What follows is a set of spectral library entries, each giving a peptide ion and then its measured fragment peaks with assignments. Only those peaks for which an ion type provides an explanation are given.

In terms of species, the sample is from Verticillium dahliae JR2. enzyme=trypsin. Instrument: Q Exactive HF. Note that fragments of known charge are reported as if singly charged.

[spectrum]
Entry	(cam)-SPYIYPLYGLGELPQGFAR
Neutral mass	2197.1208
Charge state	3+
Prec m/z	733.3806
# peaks
171.113:425(int GL) 175.119:860(y1) 183.150:357(int PL-CO)
187.071:699(int GE) 211.144:303(int PL) 221.092:361(int YG)
226.119:553(int PQ) 228.135:369(int GLG) 242.114:385(b2)
246.156:350(y2) 283.141:238(int PQG) 300.155:523(int LGE)
374.207:374(int PYI) 405.176:694(b3) 431.226:270(int PLYG)
450.247:967(y4) 490.264:804(a4) 518.262:2869(b4)
561.278:252(y5-NH3) 578.302:567(y5) 653.329:453(a5)
658.332:518(y6-NH3) 675.357:10000(y6) 681.324:2925(b5)
778.377:523(b6) 788.442:1731(y7) 891.462:605(b7)
917.480:1034(y8) 974.506:3521(y9) 1027.536:676(y18++)
1093.538:396(b9-H2O) 1111.545:919(b9) 1144.607:831(y11)
Assignment confidence: 90%